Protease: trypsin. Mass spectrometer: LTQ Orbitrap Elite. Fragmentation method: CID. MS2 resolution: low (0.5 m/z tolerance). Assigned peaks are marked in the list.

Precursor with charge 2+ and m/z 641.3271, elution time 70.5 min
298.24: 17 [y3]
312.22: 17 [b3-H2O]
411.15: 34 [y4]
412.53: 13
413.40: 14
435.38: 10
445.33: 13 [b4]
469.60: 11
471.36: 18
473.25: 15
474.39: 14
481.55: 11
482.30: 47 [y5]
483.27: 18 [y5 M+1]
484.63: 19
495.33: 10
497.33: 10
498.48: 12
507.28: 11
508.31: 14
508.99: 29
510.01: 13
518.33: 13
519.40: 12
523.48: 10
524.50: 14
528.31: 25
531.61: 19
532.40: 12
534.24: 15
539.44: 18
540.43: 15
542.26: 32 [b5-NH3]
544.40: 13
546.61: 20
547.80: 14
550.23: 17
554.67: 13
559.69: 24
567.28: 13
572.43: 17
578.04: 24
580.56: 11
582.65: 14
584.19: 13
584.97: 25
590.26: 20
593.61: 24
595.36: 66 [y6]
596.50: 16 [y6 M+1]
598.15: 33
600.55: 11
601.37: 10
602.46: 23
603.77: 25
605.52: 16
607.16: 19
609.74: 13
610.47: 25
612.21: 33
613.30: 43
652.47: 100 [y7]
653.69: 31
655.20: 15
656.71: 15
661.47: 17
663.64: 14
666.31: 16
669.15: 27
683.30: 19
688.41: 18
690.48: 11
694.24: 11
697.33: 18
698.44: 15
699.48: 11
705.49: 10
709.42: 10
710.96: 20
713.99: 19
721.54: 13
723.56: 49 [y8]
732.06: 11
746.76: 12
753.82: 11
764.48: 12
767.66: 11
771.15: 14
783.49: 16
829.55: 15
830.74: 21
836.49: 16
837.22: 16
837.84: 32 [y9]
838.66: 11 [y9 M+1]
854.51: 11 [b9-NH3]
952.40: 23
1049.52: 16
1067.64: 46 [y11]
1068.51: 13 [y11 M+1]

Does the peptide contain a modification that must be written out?
None.

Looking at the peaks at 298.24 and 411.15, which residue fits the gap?
The peaks are 112.91 apart, matching leucine or isoleucine (L/I) with residue mass 113.08.

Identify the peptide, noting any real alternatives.
LTDDNAGLALAAH
Conf.: 99%

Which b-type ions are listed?
b4.

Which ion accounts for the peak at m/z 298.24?
The signal at m/z 298.24 corresponds to y3, namely the last 3 residues (AAH), charge 1+.

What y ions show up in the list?
y3, y4, y5, y6, y7, y8, y9 and y11.

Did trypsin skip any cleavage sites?
Count: 0.